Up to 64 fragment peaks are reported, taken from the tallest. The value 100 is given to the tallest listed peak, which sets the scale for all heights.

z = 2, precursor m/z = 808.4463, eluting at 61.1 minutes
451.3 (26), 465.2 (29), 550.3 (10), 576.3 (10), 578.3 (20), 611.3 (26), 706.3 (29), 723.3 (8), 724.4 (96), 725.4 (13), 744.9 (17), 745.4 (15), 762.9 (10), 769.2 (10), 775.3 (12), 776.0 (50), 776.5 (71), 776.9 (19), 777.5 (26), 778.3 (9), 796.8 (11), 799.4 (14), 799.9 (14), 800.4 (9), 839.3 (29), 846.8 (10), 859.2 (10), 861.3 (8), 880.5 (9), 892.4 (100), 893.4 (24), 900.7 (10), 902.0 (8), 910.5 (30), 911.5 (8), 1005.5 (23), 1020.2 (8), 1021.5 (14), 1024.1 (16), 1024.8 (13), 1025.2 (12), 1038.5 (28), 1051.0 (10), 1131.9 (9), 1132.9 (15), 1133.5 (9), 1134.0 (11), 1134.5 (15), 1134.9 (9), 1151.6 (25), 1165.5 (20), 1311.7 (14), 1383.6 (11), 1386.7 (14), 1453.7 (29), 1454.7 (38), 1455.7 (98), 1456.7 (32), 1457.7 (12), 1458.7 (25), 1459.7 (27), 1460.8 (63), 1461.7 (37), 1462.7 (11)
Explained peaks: [(451.3, "y1+"), (611.3, "y2+"), (724.4, "y3+"), (839.3, "y4+"), (910.5, "y5+"), (1038.5, "y6+"), (1151.6, "y7+"), (576.3, "y7++"), (465.2, "b1+"), (578.3, "b2+"), (706.3, "b3+"), (892.4, "b5+"), (1005.5, "b6+"), (1165.5, "b7+"), (1021.5, "y6-NH3+"), (550.3, "a2+"), (799.4, "prec-H2O++"), (725.4, "y3+ isotope"), (911.5, "y5+ isotope")]
Peptide call: [TMTpro]-C[Carbamidomethyl]IQADLC[Carbamidomethyl]K[TMTpro]
Conf.: almost certain, 99%
Chemical formula: C56[13C]14H120N14[15N]4O20S2
Intensity explained: 38%
Bond coverage: 7 of 7
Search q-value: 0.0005
Protein match: UPAR/Ly6 domain-containing protein (LOC106995352, A0A5F7ZEC1)
Organism: Macaca mulatta
Observed mass: 1614.878 Da

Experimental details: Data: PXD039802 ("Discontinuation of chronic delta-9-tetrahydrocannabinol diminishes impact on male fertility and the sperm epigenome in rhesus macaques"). The biological source of the sample is Macaca mulatta. Sample conditions: run type: fraction series; material: seminal fluid; mixed conditions: pre-THC, moderate THC, heavy THC and post-discontinuation samples plus pooled reference. Proteolytic enzyme: trypsin. Source instrument: Orbitrap Fusion. Low-resolution MS/MS; allow 0.5 m/z on fragment masses.